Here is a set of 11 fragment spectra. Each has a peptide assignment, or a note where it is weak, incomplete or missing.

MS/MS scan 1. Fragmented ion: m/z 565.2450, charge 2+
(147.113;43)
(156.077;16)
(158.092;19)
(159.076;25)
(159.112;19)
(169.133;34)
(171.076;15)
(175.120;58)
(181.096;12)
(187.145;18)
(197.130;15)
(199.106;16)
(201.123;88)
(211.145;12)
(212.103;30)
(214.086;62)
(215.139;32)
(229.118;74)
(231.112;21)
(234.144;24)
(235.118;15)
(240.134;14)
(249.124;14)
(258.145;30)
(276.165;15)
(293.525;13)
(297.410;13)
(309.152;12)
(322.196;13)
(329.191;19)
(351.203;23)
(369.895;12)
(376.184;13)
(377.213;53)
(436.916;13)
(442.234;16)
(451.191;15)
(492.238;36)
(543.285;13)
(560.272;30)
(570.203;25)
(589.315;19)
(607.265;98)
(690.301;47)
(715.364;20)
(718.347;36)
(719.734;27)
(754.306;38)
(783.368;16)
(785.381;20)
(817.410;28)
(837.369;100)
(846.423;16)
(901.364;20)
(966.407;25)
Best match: VEFM[+15.9949]DD[+14.0157]TSR - weak or VEFM[+15.9949]DDTSR[+14.0157] - very weak
Localization is not certain.
Annotated peaks, assuming the first: 158.092: y1-NH3; 175.120: y1; 201.123: a2; 229.118: b2; 376.184: b3; 451.191: y7^2+; 492.238: y4; 607.265: y5; 690.301: y6-CH4SO; 754.306: y6; 837.369: y7-CH4SO; 901.364: y7; 966.407: y8-CH4SO

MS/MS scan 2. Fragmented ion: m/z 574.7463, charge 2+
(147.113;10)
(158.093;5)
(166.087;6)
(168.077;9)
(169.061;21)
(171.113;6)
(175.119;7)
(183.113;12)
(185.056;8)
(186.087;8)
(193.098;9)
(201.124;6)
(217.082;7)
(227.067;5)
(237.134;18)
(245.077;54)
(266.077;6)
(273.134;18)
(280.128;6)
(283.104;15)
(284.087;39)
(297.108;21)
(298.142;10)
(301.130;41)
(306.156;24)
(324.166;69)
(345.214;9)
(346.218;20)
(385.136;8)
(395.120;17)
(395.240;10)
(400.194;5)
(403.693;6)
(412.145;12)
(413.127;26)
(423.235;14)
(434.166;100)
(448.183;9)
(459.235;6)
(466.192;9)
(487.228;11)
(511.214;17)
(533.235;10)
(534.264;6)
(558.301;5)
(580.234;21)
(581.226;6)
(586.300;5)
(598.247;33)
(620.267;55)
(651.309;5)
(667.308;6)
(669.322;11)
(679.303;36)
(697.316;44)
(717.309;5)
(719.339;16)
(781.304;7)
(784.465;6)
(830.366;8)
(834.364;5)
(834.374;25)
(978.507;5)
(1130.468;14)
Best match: QGDEVSVHYD - very strong
Calculated monoisotopic mass: 1147.4782 Da; Explained intensity: 69%; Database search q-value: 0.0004; Protein's organism: Homo sapiens
Annotated peaks: 158.093: a2; 168.077: b2-H2O; 169.061: b2-NH3; 186.087: b2; 217.082: internal DE-CO; 227.067: internal DE-H2O; 237.134: internal VH; 245.077: internal DE; 273.134: internal HY-CO; 283.104: b3-H2O; 284.087: b3-NH3; 297.108: y2; 301.130: internal HY; 306.156: internal SVH-H2O; 324.166: internal SVH; 412.145: b4-H2O; 413.127: b4-NH3; 423.235: internal VSVH; 434.166: y3; 487.228: internal SVHY; 511.214: b5-H2O; 533.235: y4; 598.247: b6-H2O; 620.267: y5; 697.316: b7-H2O; 719.339: y6; 830.366: y7-H2O; 834.374: b8-H2O

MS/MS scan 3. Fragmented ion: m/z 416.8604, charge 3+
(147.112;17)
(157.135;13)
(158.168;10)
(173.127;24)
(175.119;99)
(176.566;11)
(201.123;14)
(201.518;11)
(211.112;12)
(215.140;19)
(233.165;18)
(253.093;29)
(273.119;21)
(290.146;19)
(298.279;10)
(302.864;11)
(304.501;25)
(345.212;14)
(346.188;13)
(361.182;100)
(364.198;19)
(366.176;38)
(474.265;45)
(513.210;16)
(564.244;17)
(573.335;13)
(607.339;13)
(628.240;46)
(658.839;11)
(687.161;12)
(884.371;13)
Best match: DHLM[+15.9949]DFLADR - very strong
Calculated monoisotopic mass: 1247.5605 Da; Explained intensity: 58%; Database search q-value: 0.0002; Protein's organism: Homo sapiens
Annotated peaks: 175.119: y1; 253.093: b2; 273.119: y2-NH3; 290.146: y2; 361.182: y3; 366.176: b3; 474.265: y4; 513.210: b4; 564.244: b5-CH4SO; 628.240: b5

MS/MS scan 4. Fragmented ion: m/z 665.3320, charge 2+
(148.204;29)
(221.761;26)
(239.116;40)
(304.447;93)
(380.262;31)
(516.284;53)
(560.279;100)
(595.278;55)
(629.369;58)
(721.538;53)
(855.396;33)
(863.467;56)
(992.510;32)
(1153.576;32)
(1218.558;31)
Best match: AEHEKLM[+15.9949]QLTN - weak
Annotated peaks: 595.278: b5; 855.396: b7; 863.467: y7; 992.510: y8

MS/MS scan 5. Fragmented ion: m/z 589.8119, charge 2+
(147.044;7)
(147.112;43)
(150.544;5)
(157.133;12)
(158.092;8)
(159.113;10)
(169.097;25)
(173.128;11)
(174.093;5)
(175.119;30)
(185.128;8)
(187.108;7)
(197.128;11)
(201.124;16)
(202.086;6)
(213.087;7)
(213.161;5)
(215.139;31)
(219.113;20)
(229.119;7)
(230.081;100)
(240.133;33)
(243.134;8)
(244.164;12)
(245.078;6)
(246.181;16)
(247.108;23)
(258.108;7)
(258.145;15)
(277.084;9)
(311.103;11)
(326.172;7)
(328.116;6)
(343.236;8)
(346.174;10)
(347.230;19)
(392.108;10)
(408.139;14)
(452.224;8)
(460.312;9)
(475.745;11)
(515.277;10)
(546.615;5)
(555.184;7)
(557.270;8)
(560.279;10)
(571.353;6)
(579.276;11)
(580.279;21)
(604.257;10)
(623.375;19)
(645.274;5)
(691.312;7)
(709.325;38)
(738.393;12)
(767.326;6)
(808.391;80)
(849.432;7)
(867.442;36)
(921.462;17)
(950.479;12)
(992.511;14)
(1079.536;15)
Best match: VSAIVEQSW[+3.9949]R - strong
Calculated monoisotopic mass: 1177.6091 Da; Explained intensity: 32%; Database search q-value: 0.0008; Protein's organism: Homo sapiens
Annotated peaks: 158.092: y1-NH3; 159.113: a2; 169.097: b2-H2O; 175.119: y1; 187.108: b2; 240.133: b3-H2O; 258.145: b3; 452.224: y3; 580.279: y4; 691.312: y5-H2O; 709.325: y5; 808.391: y6; 992.511: y8; 1079.536: y9

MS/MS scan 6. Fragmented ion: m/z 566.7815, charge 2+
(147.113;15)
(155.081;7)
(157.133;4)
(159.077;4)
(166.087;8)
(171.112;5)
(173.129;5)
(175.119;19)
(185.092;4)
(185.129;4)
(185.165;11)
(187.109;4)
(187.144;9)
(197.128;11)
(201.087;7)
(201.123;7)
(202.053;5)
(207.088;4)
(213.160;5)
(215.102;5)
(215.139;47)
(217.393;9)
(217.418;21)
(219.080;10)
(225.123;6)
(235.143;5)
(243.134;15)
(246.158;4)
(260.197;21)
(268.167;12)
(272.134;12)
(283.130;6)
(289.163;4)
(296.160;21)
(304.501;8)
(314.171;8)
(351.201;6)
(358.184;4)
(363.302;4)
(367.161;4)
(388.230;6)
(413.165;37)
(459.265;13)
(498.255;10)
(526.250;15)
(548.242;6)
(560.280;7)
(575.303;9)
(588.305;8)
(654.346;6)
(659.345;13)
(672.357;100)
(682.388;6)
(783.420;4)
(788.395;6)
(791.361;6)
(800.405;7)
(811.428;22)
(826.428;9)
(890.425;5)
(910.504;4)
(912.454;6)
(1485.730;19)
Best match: ELAM[+15.9949]PGE[+14.0157]DLK - weak or ELAM[+15.9949]PGED[+14.0157]LK - weak
Localization is not certain.
Protein's organism: Homo sapiens
Annotated peaks, assuming the first: 147.113: y1; 215.139: a2; 225.123: b2-H2O; 243.134: b2; 260.197: y2; 296.160: b3-H2O; 314.171: b3; 413.165: internal PGE[+14.0157]D; 526.250: internal PGE[+14.0157]DL; 575.303: y5; 654.346: y6-H2O; 672.357: y6; 826.428: y8-CH4SO; 890.425: y8

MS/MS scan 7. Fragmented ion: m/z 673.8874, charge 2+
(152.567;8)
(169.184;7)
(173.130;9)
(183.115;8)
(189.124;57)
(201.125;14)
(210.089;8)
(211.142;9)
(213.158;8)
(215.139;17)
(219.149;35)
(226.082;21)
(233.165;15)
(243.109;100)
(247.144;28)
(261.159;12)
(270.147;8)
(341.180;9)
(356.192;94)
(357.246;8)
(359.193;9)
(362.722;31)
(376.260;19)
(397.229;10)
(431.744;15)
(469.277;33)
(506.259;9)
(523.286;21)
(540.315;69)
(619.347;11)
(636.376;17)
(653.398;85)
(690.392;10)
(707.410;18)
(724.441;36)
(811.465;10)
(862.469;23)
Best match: NQLLAIASSLFVA - very strong
Calculated monoisotopic mass: 1345.7606 Da; Explained intensity: 76%; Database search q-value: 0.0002; Protein's organism: Homo sapiens
Annotated peaks: 173.130: internal SL-CO; 189.124: y2; 201.125: internal SL; 219.149: internal FV-CO; 226.082: b2-NH3; 233.165: internal LF-CO; 243.109: b2; 247.144: internal FV; 261.159: internal LF; 356.192: b3; 359.193: internal IASS; 469.277: b4; 523.286: b5-NH3; 540.315: b5; 636.376: b6-NH3; 653.398: b6; 707.410: b7-NH3; 724.441: b7; 811.465: b8

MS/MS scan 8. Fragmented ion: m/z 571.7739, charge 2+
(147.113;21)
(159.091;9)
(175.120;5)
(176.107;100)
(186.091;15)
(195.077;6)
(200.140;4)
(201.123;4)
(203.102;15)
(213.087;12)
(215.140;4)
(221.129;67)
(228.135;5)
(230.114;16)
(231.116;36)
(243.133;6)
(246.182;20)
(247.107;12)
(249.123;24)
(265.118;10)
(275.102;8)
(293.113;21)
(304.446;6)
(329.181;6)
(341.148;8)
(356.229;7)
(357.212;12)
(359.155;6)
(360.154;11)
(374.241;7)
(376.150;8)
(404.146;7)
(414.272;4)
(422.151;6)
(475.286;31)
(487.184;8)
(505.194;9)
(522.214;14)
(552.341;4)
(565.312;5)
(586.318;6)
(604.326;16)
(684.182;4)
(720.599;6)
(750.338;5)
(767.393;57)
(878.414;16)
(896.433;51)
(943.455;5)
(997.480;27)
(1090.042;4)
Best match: M[+15.9949]VQ[+0.9840]EAEKYK - strong
Calculated monoisotopic mass: 1141.5325 Da; Explained intensity: 24%; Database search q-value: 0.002
Annotated peaks: 147.113: y1; 247.107: b2; 329.181: internal AEK; 376.150: b3; 487.184: b4-H2O; 505.194: b4; 767.393: y6; 878.414: y7-H2O; 896.433: y7

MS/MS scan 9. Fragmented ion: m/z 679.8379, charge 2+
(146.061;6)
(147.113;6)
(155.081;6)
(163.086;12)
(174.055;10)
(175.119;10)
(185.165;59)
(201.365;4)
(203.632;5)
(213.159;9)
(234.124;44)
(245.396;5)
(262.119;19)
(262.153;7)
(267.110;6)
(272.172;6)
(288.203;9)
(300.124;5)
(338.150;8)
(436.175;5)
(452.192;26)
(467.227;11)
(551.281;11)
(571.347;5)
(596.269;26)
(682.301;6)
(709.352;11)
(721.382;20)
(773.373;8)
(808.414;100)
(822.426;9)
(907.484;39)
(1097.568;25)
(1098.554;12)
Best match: NFW[+3.9949]VSGLSSTTR - weak
Annotated peaks: 175.119: y1; 234.124: a2; 262.119: b2; 338.150: internal FW[+3.9949]; 452.192: b3; 551.281: y5; 721.382: y7; 808.414: b7; 907.484: y9; 1097.568: y10

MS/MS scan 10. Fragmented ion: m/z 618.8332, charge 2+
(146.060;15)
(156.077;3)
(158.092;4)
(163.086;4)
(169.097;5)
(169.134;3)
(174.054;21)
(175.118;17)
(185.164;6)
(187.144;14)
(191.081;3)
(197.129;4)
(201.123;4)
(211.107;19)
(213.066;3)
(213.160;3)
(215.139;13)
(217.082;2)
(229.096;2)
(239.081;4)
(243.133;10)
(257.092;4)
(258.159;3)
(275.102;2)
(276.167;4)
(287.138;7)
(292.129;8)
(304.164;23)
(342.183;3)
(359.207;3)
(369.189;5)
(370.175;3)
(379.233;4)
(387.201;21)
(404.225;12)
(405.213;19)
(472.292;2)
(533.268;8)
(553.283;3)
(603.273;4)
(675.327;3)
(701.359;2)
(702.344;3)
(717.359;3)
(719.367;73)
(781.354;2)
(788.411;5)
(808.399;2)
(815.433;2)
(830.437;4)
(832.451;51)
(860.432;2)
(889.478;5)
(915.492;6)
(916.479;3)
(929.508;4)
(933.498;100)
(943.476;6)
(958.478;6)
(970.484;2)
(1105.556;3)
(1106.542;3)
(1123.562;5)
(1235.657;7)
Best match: LW[+3.9949]TLVSEQTR - strong
Calculated monoisotopic mass: 1235.6510 Da; Explained intensity: 69%; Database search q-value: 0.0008; Protein's organism: Homo sapiens
Annotated peaks: 158.092: y1-NH3; 175.118: y1; 185.164: internal LV-CO; 187.144: internal TL-CO; 197.129: internal TL-H2O; 213.160: internal LV; 215.139: internal TL; 217.082: internal SE; 258.159: y2-H2O; 276.167: y2; 292.129: internal W[+3.9949]T; 304.164: b2; 387.201: b3-H2O; 404.225: y3; 405.213: b3; 533.268: y4; 553.283: y9-H2O^2+; 603.273: y5-NH3; 701.359: y6-H2O; 702.344: y6-NH3; 719.367: y6; 815.433: b7-H2O; 832.451: y7; 915.492: y8-H2O; 916.479: y8-NH3; 933.498: y8; 1105.556: y9-H2O; 1106.542: y9-NH3

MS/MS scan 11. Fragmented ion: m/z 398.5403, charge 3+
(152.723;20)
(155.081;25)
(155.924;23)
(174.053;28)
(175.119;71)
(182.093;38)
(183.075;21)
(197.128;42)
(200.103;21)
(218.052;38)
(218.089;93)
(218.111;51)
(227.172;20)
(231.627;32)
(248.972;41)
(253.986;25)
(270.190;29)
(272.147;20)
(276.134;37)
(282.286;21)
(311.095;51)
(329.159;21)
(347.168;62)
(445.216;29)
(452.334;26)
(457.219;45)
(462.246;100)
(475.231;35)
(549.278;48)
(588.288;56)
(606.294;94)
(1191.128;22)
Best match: QAFQIGSPW[+3.9949]R - strong
Calculated monoisotopic mass: 1192.5989 Da; Explained intensity: 55%; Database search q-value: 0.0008; Protein's organism: Homo sapiens
Annotated peaks: 175.119: y1; 182.093: b2-H2O; 183.075: b2-NH3; 200.103: b2; 231.627: y3^2+; 276.134: internal FQ; 329.159: b3-H2O; 347.168: b3; 445.216: y3-NH3; 457.219: b4-H2O; 462.246: y3; 475.231: b4; 549.278: y4; 588.288: y5-H2O; 606.294: y5

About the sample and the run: Organism: Homo sapiens. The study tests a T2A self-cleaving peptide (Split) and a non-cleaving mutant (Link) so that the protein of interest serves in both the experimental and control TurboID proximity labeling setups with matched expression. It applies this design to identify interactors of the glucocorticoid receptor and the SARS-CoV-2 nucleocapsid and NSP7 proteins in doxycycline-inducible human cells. Protease: trypsin. Acquisition instrument: Q Exactive HF. The peak lists were processed by MaxQuant, which moves fragments of known charge to their 1+ m/z.